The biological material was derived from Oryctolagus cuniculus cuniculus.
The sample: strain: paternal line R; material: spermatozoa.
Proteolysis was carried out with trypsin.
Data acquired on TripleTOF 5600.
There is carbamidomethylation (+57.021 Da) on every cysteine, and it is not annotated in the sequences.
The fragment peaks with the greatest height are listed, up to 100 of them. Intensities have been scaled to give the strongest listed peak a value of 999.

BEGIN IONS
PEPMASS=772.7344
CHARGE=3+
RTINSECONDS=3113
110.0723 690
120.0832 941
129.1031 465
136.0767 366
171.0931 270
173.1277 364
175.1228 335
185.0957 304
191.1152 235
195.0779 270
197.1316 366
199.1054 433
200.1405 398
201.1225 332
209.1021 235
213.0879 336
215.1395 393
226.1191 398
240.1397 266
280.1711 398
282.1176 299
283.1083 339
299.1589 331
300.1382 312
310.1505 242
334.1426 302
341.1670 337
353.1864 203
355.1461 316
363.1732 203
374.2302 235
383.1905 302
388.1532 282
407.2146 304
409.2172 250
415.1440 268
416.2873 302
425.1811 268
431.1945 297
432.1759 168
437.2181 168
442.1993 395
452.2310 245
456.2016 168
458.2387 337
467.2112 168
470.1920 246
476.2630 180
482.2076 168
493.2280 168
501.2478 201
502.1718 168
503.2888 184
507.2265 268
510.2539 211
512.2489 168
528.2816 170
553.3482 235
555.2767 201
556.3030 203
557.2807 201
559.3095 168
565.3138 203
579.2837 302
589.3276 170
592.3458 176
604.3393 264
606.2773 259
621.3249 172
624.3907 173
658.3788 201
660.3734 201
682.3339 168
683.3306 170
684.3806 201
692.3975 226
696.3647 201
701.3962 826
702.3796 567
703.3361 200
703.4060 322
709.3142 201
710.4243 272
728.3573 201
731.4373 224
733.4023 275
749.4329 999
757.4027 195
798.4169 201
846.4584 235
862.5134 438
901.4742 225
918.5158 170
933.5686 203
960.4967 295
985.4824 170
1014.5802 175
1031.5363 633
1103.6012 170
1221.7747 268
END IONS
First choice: AFDPLPISPSDDQALGYQLLR (fairly high, 90%)
Mods: none; Monoisotopic mass: 2315.1798 Da; Precursor error: +0.7 ppm; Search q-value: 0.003; Protein: Peptidase M20 domain containing 1 (PM20D1, A0A5F9CXM9); Location: 438-458; Species: Oryctolagus cuniculus; Measured neutral mass: 2315.181 Da
Peaks accounted for: imm. F 120.0832; imm. Y 136.0767; a2 191.1152; b3 334.1426; b4 431.1945; y5 692.3975; y6 749.4329; y7 862.5134; y8 933.5686